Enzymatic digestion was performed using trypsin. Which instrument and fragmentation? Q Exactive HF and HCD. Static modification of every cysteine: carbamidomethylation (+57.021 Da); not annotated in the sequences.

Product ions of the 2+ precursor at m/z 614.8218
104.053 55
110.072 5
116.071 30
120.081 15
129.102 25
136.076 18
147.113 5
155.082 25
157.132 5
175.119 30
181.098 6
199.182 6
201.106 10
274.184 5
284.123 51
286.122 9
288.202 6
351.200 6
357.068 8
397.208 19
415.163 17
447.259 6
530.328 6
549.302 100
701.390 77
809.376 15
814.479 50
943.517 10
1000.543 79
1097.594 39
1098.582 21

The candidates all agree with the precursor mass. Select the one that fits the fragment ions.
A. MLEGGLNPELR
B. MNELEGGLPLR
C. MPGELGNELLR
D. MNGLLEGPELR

MPGELGNELLR, candidate C. The matched b and y ions number 4 for A, 4 for B, 12 for C and 4 for D.

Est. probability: 0.99
Fragment matches: imm M 104.053, int. PG 155.082, y1 175.119, a2 201.106, int. PGE 284.123, b3 286.122, y2 288.202, y6^2 351.200, int. PGEL 397.208, b4 415.163, y4 530.328, y10^2 549.302, y6 701.390, y7 814.479, y8 943.517, y9 1000.543, y10 1097.594